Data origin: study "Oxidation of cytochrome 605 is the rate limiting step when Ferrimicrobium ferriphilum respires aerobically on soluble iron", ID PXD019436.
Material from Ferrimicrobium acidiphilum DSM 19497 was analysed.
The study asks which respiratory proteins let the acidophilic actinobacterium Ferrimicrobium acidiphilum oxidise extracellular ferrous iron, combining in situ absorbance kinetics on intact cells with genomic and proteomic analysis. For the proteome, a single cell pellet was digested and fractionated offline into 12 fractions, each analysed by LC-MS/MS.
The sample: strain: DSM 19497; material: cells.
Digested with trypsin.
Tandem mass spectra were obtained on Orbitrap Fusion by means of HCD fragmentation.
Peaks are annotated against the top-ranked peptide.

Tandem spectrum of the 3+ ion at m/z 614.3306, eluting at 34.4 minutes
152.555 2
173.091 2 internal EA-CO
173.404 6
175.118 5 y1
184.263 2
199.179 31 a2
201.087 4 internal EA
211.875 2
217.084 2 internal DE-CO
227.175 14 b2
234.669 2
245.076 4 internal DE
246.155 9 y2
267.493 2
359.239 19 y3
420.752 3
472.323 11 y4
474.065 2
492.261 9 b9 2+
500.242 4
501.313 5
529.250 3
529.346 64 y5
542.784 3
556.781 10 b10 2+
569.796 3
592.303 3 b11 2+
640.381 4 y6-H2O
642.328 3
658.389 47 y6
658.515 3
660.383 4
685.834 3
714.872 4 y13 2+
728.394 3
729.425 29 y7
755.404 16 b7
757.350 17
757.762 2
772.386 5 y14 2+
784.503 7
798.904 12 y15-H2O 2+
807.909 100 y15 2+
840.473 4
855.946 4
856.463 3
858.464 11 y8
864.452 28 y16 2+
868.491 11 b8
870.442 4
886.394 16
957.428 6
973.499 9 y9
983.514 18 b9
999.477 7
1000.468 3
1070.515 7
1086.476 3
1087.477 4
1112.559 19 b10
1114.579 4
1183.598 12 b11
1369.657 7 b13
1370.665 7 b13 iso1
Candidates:
1. LLADRGELDEAEGILAR | 99%
Explained intensity: 79%
Cleavages seen: 14 of 16
From protein: Thioredoxin (trxA1, A0A0D8FWZ9)
Stretches of unproven order: R5-E7